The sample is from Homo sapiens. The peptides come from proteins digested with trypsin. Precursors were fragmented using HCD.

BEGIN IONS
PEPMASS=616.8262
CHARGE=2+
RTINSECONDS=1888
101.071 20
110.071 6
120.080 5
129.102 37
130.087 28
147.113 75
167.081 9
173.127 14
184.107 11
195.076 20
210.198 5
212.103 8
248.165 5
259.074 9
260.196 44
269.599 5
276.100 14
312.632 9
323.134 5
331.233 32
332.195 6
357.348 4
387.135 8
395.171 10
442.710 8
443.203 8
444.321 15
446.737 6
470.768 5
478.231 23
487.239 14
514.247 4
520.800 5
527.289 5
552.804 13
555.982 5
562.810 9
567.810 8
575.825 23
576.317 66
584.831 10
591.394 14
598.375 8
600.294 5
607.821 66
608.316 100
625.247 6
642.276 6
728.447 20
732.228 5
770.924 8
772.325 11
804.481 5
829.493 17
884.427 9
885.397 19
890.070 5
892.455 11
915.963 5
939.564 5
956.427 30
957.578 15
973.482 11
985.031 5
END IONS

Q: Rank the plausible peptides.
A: QM[Oxidation]QTHFLALK
How sure: 0.99
Could also be: none found

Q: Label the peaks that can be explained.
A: [(147.11, "y1"), (260.20, "y2"), (331.23, "y3"), (444.32, "y4"), (591.39, "y5"), (728.45, "y6"), (829.49, "y7"), (552.80, "y9^2+"), (276.10, "b2"), (642.28, "b5"), (395.17, "b6^2+"), (487.24, "b8^2+"), (129.10, "y1-18"), (130.09, "y1-17"), (470.77, "y8-17^2+"), (520.80, "y9-64^2+"), (212.10, "b2-64"), (259.07, "b2-17"), (387.14, "b3-17"), (625.25, "b5-17"), (312.63, "b5-18^2+"), (885.40, "b7-17"), (442.71, "b7-18^2+"), (443.20, "b7-17^2+"), (956.43, "b8-17"), (478.23, "b8-18^2+"), (101.07, "a1"), (584.83, "precursor-64^2+"), (607.82, "precursor-18^2+"), (608.32, "precursor-17^2+"), (332.20, "int. FLA"), (110.07, "Imm-H"), (120.08, "Imm-F")]